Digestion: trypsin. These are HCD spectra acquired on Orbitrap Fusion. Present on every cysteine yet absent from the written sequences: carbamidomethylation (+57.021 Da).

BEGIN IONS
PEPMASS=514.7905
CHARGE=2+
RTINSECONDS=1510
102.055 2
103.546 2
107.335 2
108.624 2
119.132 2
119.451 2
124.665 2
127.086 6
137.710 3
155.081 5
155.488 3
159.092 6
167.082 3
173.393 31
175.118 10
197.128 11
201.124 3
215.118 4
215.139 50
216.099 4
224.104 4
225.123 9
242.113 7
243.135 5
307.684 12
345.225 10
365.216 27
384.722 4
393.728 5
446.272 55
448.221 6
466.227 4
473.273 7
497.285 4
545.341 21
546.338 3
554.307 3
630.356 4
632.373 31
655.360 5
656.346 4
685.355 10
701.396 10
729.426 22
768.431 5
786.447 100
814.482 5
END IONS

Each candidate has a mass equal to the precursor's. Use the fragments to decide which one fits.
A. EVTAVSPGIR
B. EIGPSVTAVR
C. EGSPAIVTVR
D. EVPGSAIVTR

B fits best.

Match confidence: 0.99
Ions assigned: y1 at 175.118; y3 at 345.225; y4 at 446.272; y5 at 545.341; y6 at 632.373; y7 at 729.426; y7 2+ at 365.216; y8 at 786.447; y8 2+ at 393.728; b2 at 243.135; y6-H2O 2+ at 307.684; y8-H2O at 768.431; y8-H2O 2+ at 384.722; b2-H2O at 225.123; b5-H2O at 466.227; a1 at 102.055; a2 at 215.139; internal-GP-CO at 127.086; internal-GP at 155.081; internal-VT at 201.124; internal-GPS-H2O at 224.104; internal-GPS at 242.113